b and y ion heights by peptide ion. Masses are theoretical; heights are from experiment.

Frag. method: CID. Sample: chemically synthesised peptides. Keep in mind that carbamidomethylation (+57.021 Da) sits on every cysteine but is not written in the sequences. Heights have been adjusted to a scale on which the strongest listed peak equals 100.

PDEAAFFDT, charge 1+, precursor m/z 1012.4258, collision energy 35
m=342.130 i=7 b3
m=382.161 i=2 y3
m=413.167 i=10 b4
m=484.204 i=17 b5
m=529.229 i=2 y4
m=600.266 i=2 y5
m=631.272 i=39 b6
m=671.304 i=2 y6
m=778.341 i=37 b7
m=800.346 i=2 y7
m=893.368 i=100 b8

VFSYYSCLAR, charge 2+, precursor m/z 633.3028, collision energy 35
m=246.156 i=5 y2
m=247.144 i=22 b2
m=334.176 i=10 b3
m=359.240 i=4 y3
m=497.239 i=4 b4
m=510.234 i=9 y8(2+)
m=519.271 i=12 y4
m=583.769 i=11 y9(2+)
m=606.303 i=41 y5
m=660.303 i=8 b5
m=747.335 i=3 b6
m=769.366 i=52 y6
m=907.365 i=2 b7
m=932.429 i=22 y7
m=1019.461 i=100 y8
m=1020.450 i=54 b8
m=1091.487 i=5 b9
m=1166.530 i=2 y9

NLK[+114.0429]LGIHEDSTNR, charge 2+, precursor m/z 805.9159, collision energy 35
m=289.162 i=1 y2
m=377.235 i=1 b6(2+)
m=390.210 i=4 y3
m=429.689 i=1 y7(2+)
m=470.272 i=28 b3
m=477.242 i=47 y4
m=510.285 i=2 b8(2+)
m=514.741 i=2 y9(2+)
m=571.283 i=2 y10(2+)
m=583.356 i=21 b4
m=592.269 i=18 y5
m=611.315 i=1 b10(2+)
m=640.378 i=10 b5
m=661.839 i=8 b11(2+)
m=692.352 i=76 y11(2+)
m=718.860 i=5 b12(2+)
m=721.311 i=26 y6
m=748.894 i=38 y12(2+)
m=753.462 i=32 b6
m=858.370 i=72 y7
m=890.521 i=17 b7
m=971.454 i=15 y8
m=1019.563 i=12 b8
m=1028.476 i=100 y9
m=1134.590 i=29 b9
m=1141.560 i=76 y10
m=1221.622 i=2 b10
m=1322.670 i=1 b11
m=1383.698 i=6 y11
m=1436.713 i=3 b12

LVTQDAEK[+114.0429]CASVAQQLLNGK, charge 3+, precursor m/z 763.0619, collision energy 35
m=272.676 i=1 y5(2+)
m=314.207 i=8 b3
m=318.177 i=51 y3
m=336.706 i=1 y6(2+)
m=400.735 i=7 y7(2+)
m=431.261 i=38 y4
m=436.253 i=8 y8(2+)
m=442.266 i=9 b4
m=485.788 i=9 y9(2+)
m=500.259 i=4 b8(2+)
m=529.304 i=9 y10(2+)
m=544.345 i=43 y5
m=557.293 i=20 b5
m=564.822 i=5 y11(2+)
m=580.274 i=6 b9(2+)
m=615.793 i=11 b10(2+)
m=628.330 i=17 b6
m=644.838 i=11 y12(2+)
m=659.309 i=16 b11(2+)
m=672.404 i=41 y6
m=708.843 i=27 b12(2+)
m=744.362 i=30 b13(2+)
m=765.906 i=1 y13(2+)
m=800.462 i=63 y7
m=808.391 i=22 b14(2+)
m=830.428 i=11 y14(2+)
m=865.946 i=33 y15(2+)
m=871.500 i=100 y8
m=872.420 i=68 b15(2+)
m=923.460 i=49 y16(2+)
m=928.962 i=60 b16(2+)
m=970.568 i=24 y9
m=985.504 i=68 b17(2+)
m=987.489 i=24 y17(2+)
m=999.511 i=15 b8
m=1038.013 i=78 y18(2+)
m=1042.526 i=46 b18(2+)
m=1057.600 i=28 y10
m=1071.036 i=25 b19(2+)
m=1087.547 i=8 y19(2+)
m=1128.637 i=9 y11
m=1159.541 i=6 b9
m=1230.578 i=8 b10
m=1288.668 i=2 y12
m=1317.610 i=4 b11
m=1416.679 i=5 b12
m=1487.716 i=4 b13
m=1615.774 i=1 b14

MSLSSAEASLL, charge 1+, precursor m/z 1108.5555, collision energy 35
m=419.196 i=2 b4
m=506.228 i=2 b5
m=532.298 i=3 y5
m=577.265 i=3 b6
m=603.335 i=3 y6
m=690.367 i=4 y7
m=706.308 i=13 b7
m=777.399 i=26 y8
m=864.377 i=26 b9
m=890.483 i=7 y9
m=977.515 i=100 y10

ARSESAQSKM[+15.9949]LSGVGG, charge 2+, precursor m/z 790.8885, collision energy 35
m=444.220 i=25 b4
m=531.252 i=17 b5
m=602.289 i=33 b6
m=603.301 i=17 b11(2+)
m=636.302 i=17 y7
m=646.817 i=25 b12(2+)
m=675.328 i=25 b13(2+)
m=724.862 i=92 b14(2+)
m=730.348 i=100 b7
m=753.372 i=25 b15(2+)
m=817.380 i=33 b8
m=851.429 i=17 y9
m=945.475 i=75 b9
m=1092.510 i=17 b10
m=1137.557 i=8 y12
m=1205.594 i=25 b11

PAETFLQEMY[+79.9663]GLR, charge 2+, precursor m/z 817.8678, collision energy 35
m=288.203 i=3 y2
m=298.140 i=23 b3
m=345.224 i=21 y3
m=399.187 i=22 b4
m=424.672 i=2 y6(2+)
m=488.702 i=4 y7(2+)
m=545.244 i=4 y8(2+)
m=546.256 i=27 b5
m=588.254 i=45 y4
m=618.778 i=4 y9(2+)
m=659.340 i=47 b6
m=669.302 i=11 y10(2+)
m=719.295 i=56 y5
m=733.823 i=48 y11(2+)
m=769.341 i=52 y12(2+)
m=787.398 i=100 b7
m=848.337 i=20 y6
m=916.441 i=23 b8
m=976.396 i=14 y7
m=1047.482 i=17 b9
m=1089.480 i=91 y8
m=1236.548 i=40 y9
m=1290.511 i=13 b10
m=1337.596 i=44 y10
m=1347.533 i=4 b11
m=1460.617 i=11 b12
m=1466.639 i=5 y11
m=1537.676 i=3 y12

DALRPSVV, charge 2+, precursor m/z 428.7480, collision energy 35
m=187.071 i=19 b2
m=217.155 i=4 y2
m=300.155 i=14 b3
m=304.187 i=2 y3
m=335.716 i=4 y6(2+)
m=370.208 i=52 b7(2+)
m=371.235 i=19 y7(2+)
m=401.239 i=85 y4
m=456.257 i=87 b4
m=557.341 i=32 y5
m=640.341 i=6 b6
m=670.425 i=45 y6
m=739.410 i=100 b7
m=741.462 i=2 y7